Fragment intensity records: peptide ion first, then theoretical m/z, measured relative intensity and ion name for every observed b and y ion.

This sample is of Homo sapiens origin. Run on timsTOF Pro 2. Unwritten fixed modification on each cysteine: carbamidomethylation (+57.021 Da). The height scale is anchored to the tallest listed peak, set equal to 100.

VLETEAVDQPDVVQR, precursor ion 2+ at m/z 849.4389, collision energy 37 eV
303.1775, int 44 (y2); 342.2024, int 27 (b3); 402.2459, int 99 (y3); 443.2500, int 39 (b4); 501.3144, int 31 (y4); 572.2926, int 56 (b5); 616.3413, int 49 (y5); 643.3297, int 84 (b6)
713.3940, int 100 (y6); 742.3981, int 57 (b7); 841.4526, int 80 (y7); 857.4251, int 27 (b8); 956.4796, int 63 (y8); 985.4836, int 44 (b9); 1055.5480, int 97 (y9); 1126.5851, int 77 (y10)
1197.5634, int 33 (b11); 1255.6277, int 19 (y11); 1296.6318, int 9 (b12); 1356.6754, int 44 (y12)

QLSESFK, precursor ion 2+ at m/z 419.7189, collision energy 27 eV
242.1499, int 11 (b2); 294.1812, int 19 (y2); 381.2133, int 12 (y3); 458.2245, int 8 (b4); 510.2558, int 14 (y4); 545.2566, int 4 (b5); 597.2878, int 100 (y5); 692.3250, int 8 (b6)
710.3719, int 13 (y6)

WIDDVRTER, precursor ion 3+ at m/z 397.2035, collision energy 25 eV
281.1588, int 16 (y4^2+); 304.1616, int 15 (y2); 330.6930, int 100 (y5^2+); 388.2065, int 30 (y6^2+); 405.2092, int 34 (y3); 445.7200, int 9 (y7^2+); 502.2620, int 94 (y8^2+); 530.2245, int 5 (b4)
886.4418, int 10 (b7); 890.4326, int 9 (y7)

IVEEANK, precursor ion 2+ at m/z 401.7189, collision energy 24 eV
261.1557, int 63 (y2); 332.1928, int 65 (y3); 461.2354, int 61 (y4); 590.2780, int 66 (y5); 689.3464, int 100 (y6)

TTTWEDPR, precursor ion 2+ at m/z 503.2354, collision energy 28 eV
203.1026, int 25 (b2); 272.1717, int 66 (y2); 387.1987, int 25 (y3); 516.2413, int 58 (y4); 619.2722, int 14 (b5); 702.3206, int 39 (y5); 734.2991, int 23 (b6); 803.3682, int 100 (y6)
904.4159, int 11 (y7)

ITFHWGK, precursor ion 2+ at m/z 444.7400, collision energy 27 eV
204.1343, int 23 (y2); 390.2136, int 30 (y3); 499.2664, int 12 (b4); 527.2725, int 51 (y4); 674.3409, int 55 (y5); 685.3456, int 17 (b5); 742.3671, int 14 (b6); 775.3886, int 100 (y6)

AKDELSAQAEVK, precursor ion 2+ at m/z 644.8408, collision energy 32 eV
246.1812, int 51 (y2); 315.1663, int 66 (b3); 375.2238, int 67 (y3); 444.2089, int 48 (b4); 557.2930, int 25 (b5); 574.3195, int 100 (y5); 644.3250, int 69 (b6); 645.3566, int 69 (y6)
732.3887, int 58 (y7); 845.4727, int 47 (y8); 914.4578, int 41 (b9); 974.5153, int 62 (y9); 1043.5004, int 56 (b10); 1089.5422, int 60 (y10); 1142.5688, int 20 (b11); 1217.6372, int 39 (y11)

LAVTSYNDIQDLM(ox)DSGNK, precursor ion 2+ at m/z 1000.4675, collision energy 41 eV
318.1772, int 74 (y3); 385.2445, int 100 (b4); 405.2092, int 40 (y4); 472.2766, int 91 (b5); 520.2361, int 13 (y5); 635.3399, int 56 (b6); 667.2715, int 71 (y6); 749.3828, int 29 (b7)
780.3557, int 41 (y7); 864.4098, int 32 (b8); 895.3826, int 14 (y8); 977.4938, int 29 (b9); 1023.4412, int 69 (y9); 1136.5253, int 28 (y10); 1220.5793, int 36 (b11); 1251.5521, int 41 (y11)
1365.5951, int 14 (y12); 1595.7257, int 37 (b14); 1615.6904, int 26 (y14)

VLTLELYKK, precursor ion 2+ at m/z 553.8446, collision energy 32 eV
213.1598, int 8 (b2); 275.2078, int 16 (y2); 314.2074, int 14 (b3); 427.2915, int 12 (b4); 438.2711, int 18 (y3); 551.3552, int 17 (y4); 556.3341, int 8 (b5); 669.4182, int 21 (b6)
680.3978, int 18 (y5); 793.4818, int 23 (y6); 832.4815, int 4 (b7); 894.5295, int 100 (y7); 1007.6136, int 11 (y8)

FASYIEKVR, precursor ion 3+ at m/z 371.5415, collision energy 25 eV
306.1448, int 23 (b3); 402.2823, int 51 (y3); 447.7558, int 31 (y7^2+); 469.2082, int 30 (b4); 483.2744, int 38 (y8^2+); 531.3250, int 48 (y4); 644.4090, int 100 (y5); 807.4723, int 32 (y6)
894.5043, int 41 (y7)

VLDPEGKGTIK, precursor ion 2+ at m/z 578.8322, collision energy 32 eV
213.1598, int 24 (b2); 260.1969, int 34 (y2); 328.1867, int 30 (b3); 361.2445, int 16 (y3); 418.2660, int 17 (y4); 546.3610, int 6 (y5); 603.3824, int 43 (y6); 732.4250, int 24 (y7)
739.3985, int 11 (b7); 796.4199, int 13 (b8); 829.4778, int 100 (y8); 897.4677, int 16 (b9); 944.5048, int 73 (y9); 1010.5517, int 12 (b10); 1057.5887, int 20 (y10)